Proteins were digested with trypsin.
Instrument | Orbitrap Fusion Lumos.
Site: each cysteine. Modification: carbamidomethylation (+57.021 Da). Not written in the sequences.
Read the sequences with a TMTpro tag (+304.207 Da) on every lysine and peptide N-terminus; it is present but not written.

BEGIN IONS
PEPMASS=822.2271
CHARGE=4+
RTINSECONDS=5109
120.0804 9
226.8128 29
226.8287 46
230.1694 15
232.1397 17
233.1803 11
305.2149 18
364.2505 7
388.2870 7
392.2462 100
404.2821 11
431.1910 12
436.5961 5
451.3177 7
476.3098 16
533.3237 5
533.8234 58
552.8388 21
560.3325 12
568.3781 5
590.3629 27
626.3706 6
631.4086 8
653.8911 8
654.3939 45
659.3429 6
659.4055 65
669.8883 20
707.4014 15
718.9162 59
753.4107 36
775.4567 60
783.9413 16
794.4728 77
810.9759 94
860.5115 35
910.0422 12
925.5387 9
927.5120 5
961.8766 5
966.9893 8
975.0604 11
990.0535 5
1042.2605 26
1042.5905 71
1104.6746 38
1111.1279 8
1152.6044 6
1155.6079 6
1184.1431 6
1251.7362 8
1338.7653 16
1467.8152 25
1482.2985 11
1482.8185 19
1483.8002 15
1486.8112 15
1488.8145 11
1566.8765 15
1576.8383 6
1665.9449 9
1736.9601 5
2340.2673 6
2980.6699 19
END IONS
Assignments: b9++ at 810.9759 | b8++ at 775.4567 | b7++ at 718.9162 | b4++ at 533.8234 | b6++ at 654.3939 | y7 at 1104.6746 | b10++ at 860.5115 | b5++ at 590.3629 | y10 at 1467.8152 | y7++ at 552.8388 | y9++ at 669.8883 | cleaved tag at 305.2149 | y2 at 232.1397 | y9 at 1338.7653 | b3++ at 476.3098 | y11++ at 783.9413 | y11 at 1566.8765 | b11++ at 910.0422 | b1 at 404.2821 | Imm-F at 120.0804 | y12 at 1665.9449 | y14++ at 925.5387 | y8 at 1251.7362 | PTK internal at 631.4086 | y8++ at 626.3706 | y15++ at 990.0535
ID: VKDDLQELAVVESFPTKIEGR
Conf.: 99%
Mods: only the fixed ones
Elemental formula: C129[13C]21H248N30[15N]6O44
Explained intensity: 47%
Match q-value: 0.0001